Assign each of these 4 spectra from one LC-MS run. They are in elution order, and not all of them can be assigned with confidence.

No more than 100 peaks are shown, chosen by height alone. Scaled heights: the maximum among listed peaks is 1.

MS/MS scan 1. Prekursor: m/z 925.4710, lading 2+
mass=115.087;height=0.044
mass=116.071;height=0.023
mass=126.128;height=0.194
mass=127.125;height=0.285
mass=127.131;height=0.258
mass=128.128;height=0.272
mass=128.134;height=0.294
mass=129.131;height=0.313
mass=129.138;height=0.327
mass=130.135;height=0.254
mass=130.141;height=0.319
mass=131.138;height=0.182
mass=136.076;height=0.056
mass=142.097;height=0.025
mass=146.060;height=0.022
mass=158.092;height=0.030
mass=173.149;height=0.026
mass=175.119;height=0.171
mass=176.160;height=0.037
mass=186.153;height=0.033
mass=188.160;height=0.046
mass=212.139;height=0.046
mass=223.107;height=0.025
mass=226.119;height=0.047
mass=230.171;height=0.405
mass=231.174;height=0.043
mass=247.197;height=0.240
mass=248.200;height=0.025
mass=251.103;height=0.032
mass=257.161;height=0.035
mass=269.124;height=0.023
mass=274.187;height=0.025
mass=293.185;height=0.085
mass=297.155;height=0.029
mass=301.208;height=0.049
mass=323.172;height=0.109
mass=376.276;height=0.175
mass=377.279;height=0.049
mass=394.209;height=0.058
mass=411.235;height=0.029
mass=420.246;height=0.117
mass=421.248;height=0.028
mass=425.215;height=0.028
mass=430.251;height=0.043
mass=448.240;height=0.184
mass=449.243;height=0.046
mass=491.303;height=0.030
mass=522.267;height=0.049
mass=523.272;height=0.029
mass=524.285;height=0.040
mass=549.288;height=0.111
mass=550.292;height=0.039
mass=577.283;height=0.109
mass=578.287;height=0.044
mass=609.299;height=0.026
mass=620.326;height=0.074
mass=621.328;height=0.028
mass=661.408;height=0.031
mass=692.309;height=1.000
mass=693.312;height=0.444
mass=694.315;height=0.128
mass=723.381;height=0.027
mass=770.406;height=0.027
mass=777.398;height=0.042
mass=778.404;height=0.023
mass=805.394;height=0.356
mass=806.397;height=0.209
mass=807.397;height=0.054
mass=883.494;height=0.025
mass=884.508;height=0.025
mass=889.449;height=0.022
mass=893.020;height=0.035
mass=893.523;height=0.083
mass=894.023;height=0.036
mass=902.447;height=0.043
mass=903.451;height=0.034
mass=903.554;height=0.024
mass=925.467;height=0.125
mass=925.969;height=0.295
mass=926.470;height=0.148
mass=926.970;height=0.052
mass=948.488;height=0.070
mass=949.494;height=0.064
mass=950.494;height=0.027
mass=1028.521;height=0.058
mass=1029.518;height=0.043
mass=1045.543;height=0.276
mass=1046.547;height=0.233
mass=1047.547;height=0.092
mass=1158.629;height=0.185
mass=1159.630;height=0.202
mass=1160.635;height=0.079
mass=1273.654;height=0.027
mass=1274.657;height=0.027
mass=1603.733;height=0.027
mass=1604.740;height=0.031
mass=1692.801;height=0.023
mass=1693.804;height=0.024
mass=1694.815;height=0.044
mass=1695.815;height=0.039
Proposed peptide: (tmt)-W(diox)EDLPPQAQSYVR [90%]
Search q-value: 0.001
Stretches of unproven order: P6-Q7, A8-Q9, S10-Y11
Labelled peaks: reporter = 126.128, reporter = 127.125, reporter = 127.131, reporter = 128.128, reporter = 128.134, reporter = 129.131, reporter = 129.138, reporter = 130.135, reporter = 130.141, reporter = 131.138, imm. Y = 136.076, y1-NH3 = 158.092, y1 = 175.119, SY-CO internal = 223.107, PQ internal = 226.119, whole tag = 230.171, whole tag 13C = 231.174, SY internal = 251.103, y2-NH3 = 257.161, y2 = 274.187, PQA internal = 297.155, PPQ internal = 323.172, PPQA internal = 394.209, a1 = 420.246, a1 13C = 421.248, PQAQ internal = 425.215, b1 = 448.240, b1 13C = 449.243, PPQAQ internal = 522.267, PPQAQ internal 13C = 523.272, y4 = 524.285, a2 = 549.288, a2 13C = 550.292, b2 = 577.283, b2 13C = 578.287, PPQAQS internal = 609.299, b3 = 692.309, b3 13C = 693.312, b3 13C2 = 694.315, y6 = 723.381, a4 = 777.398, a4 13C = 778.404, b4 = 805.394, b4 13C = 806.397, b4 13C2 = 807.397, b5 = 902.447, b5 13C = 903.451, prec++ = 925.467, y8 = 948.488, y8 13C = 949.494, y8 13C2 = 950.494, y9-NH3 = 1028.521, y9-NH3 13C = 1029.518, y9 = 1045.543, y9 13C = 1046.547, y9 13C2 = 1047.547, y10 = 1158.629, y10 13C = 1159.630, y10 13C2 = 1160.635, y11 = 1273.654, y11 13C = 1274.657

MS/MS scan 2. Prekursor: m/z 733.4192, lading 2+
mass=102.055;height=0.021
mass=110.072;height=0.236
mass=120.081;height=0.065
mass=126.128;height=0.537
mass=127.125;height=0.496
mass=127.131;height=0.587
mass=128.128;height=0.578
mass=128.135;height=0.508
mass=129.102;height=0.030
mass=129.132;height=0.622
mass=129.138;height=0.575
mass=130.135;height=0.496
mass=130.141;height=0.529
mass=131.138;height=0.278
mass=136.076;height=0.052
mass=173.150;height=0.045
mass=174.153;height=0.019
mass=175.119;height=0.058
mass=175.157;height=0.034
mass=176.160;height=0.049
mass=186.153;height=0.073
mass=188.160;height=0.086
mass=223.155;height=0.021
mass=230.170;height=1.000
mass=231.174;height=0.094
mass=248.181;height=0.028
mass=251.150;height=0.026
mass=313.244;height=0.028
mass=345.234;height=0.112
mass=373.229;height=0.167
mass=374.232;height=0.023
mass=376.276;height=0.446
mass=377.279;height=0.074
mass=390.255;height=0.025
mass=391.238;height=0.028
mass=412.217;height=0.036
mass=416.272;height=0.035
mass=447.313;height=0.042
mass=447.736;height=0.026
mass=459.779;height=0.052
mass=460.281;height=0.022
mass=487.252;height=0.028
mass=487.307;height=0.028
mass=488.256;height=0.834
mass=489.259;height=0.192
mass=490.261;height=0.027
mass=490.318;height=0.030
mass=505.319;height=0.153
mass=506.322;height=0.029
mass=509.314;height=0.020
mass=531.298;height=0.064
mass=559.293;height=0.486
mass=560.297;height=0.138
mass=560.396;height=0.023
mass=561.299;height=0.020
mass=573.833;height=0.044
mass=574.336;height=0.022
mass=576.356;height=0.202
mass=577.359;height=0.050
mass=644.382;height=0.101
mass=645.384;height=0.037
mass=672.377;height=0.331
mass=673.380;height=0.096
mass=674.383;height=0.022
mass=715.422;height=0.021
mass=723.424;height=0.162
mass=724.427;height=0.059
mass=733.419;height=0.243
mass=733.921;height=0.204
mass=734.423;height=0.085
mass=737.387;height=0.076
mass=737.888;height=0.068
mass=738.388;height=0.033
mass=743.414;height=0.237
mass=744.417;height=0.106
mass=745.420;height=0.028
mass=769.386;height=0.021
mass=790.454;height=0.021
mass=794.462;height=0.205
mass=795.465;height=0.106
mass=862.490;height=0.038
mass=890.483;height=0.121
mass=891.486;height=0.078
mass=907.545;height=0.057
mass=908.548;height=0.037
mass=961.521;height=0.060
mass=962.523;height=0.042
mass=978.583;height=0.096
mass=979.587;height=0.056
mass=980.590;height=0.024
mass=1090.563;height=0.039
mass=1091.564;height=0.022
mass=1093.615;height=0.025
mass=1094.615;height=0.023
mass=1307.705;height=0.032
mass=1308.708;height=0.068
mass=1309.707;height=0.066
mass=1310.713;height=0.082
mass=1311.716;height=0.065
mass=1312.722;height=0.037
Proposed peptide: (tmt)-E(me)DAIAFAEK(tmt) [90%]
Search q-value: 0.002
Stretches of unproven order: none
Labelled peaks: imm. E = 102.055, imm. F = 120.081, reporter = 126.128, reporter = 127.125, reporter = 127.131, reporter = 128.128, reporter = 128.135, reporter = 129.132, reporter = 129.138, reporter = 130.135, reporter = 130.141, reporter = 131.138, whole tag = 230.170, whole tag 13C = 231.174, a1 = 345.234, b1 = 373.229, b1 13C = 374.232, y1 = 376.276, y1 13C = 377.279, y2-H2O = 487.307, b2 = 488.256, b2 13C = 489.259, b2 13C2 = 490.261, y2 = 505.319, y2 13C = 506.322, a3 = 531.298, b3 = 559.293, b3 13C = 560.297, b3 13C2 = 561.299, y3 = 576.356, y3 13C = 577.359, a4 = 644.382, a4 13C = 645.384, b4 = 672.377, b4 13C = 673.380, b4 13C2 = 674.383, a5 = 715.422, y4 = 723.424, y4 13C = 724.427, prec++ = 733.419, prec++ 13C = 733.921, prec++ 13C2 = 734.423, b5 = 743.414, b5 13C = 744.417, b5 13C2 = 745.420, y5 = 794.462, y5 13C = 795.465, a6 = 862.490, b6 = 890.483, b6 13C = 891.486, y6 = 907.545, y6 13C = 908.548, b7 = 961.521, b7 13C = 962.523, y7 = 978.583, y7 13C = 979.587, y7 13C2 = 980.590, b8 = 1090.563, b8 13C = 1091.564, y8 = 1093.615, y8 13C = 1094.615

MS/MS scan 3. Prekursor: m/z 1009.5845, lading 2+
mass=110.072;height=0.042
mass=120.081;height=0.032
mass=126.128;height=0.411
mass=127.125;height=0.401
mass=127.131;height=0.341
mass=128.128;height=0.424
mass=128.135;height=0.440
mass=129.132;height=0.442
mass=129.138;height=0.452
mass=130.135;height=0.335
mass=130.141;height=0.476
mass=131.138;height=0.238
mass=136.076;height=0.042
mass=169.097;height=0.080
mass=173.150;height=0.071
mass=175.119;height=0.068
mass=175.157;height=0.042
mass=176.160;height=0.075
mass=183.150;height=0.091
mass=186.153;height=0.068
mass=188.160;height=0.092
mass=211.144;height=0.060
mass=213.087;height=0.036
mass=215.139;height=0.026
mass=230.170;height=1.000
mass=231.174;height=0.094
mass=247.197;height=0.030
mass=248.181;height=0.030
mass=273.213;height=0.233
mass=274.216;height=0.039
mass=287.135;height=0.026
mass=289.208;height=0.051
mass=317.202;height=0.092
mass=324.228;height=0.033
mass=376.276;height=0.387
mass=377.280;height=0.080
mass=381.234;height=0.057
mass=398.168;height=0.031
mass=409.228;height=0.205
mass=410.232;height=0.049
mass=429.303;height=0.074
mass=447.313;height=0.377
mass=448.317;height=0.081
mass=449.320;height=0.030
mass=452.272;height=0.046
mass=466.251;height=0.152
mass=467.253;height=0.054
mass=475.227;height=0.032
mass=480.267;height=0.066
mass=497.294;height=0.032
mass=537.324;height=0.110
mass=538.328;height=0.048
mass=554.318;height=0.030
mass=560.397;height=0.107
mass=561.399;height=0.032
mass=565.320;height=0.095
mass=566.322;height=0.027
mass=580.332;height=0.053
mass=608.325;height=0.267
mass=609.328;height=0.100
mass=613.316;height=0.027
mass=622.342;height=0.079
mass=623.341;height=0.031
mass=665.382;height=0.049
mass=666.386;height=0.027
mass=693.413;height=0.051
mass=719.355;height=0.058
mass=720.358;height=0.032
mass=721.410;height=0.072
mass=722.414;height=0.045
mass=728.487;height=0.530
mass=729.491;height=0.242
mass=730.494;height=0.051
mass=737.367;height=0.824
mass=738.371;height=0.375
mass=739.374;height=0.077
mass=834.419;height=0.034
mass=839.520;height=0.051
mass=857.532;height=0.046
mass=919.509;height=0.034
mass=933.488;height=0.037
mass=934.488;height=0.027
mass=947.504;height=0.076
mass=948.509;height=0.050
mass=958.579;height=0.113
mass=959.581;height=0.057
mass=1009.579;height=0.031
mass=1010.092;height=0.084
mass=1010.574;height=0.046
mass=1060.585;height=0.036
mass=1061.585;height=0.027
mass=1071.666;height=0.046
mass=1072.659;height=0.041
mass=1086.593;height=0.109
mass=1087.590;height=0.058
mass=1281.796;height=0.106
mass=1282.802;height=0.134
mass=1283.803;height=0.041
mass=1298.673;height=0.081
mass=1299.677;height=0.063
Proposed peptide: no reliable match

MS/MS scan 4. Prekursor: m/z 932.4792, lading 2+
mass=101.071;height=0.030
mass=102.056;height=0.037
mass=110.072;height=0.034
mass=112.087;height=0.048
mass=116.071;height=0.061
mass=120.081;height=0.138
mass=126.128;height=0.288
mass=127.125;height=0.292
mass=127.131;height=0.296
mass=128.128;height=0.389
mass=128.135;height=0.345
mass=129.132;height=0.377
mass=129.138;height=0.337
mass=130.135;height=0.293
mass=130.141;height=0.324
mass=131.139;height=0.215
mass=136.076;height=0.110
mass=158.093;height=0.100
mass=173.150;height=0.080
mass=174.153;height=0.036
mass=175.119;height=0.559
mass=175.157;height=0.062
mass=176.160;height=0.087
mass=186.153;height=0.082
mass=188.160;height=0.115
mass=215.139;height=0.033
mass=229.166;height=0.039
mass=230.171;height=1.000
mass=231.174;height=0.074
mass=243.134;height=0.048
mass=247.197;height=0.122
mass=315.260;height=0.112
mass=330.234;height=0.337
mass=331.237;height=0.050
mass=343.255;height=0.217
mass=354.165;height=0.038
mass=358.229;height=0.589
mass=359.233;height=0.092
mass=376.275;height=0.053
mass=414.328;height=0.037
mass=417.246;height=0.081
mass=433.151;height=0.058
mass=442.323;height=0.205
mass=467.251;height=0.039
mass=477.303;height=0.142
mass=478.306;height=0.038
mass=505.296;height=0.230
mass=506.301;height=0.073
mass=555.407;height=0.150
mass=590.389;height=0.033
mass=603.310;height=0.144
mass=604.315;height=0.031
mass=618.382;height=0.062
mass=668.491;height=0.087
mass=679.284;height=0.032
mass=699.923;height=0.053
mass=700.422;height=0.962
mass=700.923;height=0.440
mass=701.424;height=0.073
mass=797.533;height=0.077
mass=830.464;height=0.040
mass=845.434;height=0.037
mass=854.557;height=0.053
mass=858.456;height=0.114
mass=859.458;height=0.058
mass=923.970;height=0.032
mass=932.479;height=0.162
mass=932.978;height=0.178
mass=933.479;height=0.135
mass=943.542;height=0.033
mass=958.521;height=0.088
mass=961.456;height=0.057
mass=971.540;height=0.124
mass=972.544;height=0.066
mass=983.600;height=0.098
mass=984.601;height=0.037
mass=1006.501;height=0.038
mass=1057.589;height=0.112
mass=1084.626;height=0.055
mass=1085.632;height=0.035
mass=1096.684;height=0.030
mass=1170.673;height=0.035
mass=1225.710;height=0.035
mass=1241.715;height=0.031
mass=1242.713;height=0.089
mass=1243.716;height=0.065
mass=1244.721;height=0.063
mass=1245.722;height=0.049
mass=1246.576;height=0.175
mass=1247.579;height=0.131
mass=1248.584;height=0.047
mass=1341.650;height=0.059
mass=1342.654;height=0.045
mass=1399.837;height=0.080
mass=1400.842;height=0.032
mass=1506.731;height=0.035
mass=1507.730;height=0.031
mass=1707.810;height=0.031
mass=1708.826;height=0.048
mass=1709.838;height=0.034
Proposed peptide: (tmt)-QFLE(-h2o)ELLTTQC(cam)DR [45%] or (tmt)-QFLEE(-h2o)LLTTQC(cam)DR [45%]
Same sequence; the site is what is uncertain.
Labelled peaks (first sequence): imm. Q = 101.071, imm. E = 102.056, imm. R-NH3 = 112.087, imm. F = 120.081, reporter = 126.128, reporter = 127.125, reporter = 127.131, reporter = 128.128, reporter = 128.135, reporter = 129.132, reporter = 129.138, reporter = 130.135, reporter = 130.141, reporter = 131.139, y1-NH3 = 158.093, y1 = 175.119, whole tag = 230.171, whole tag 13C = 231.174, a1 = 330.234, a1 13C = 331.237, LE(-h2o)E internal = 354.165, b1 = 358.229, b1 13C = 359.233, y3-NH3 = 433.151, LE(-h2o)EL internal = 467.251, a2 = 477.303, a2 13C = 478.306, b2 = 505.296, b2 13C = 506.301, a3 = 590.389, b3 = 618.382, y5 = 679.284, a5 = 830.464, b5 = 858.456, b5 13C = 859.458, prec-NH3++ = 923.970, prec++ = 932.479, prec++ 13C = 932.978, prec++ 13C2 = 933.479, a6 = 943.542, b6 = 971.540, b6 13C = 972.544, y8 = 1006.501, b7 = 1084.626, b7 13C = 1085.632, y10 = 1246.576, y10 13C = 1247.579, y10 13C2 = 1248.584, y11-H2O = 1341.650, y11-H2O 13C = 1342.654, y12 = 1506.731, y12 13C = 1507.730

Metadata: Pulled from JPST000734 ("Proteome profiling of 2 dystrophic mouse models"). Taxon: Mus musculus. Sample details: strain: C57BL/6 background; material: tibialis anterior muscle; health: mixed: healthy and Duchenne muscular dystrophy models; multiplexed genotypes: wild type, mdx, mdx52 (3 mice each); fraction: IEF fraction 37. The proteins were cleaved with trypsin. Measured on Q Exactive (HCD).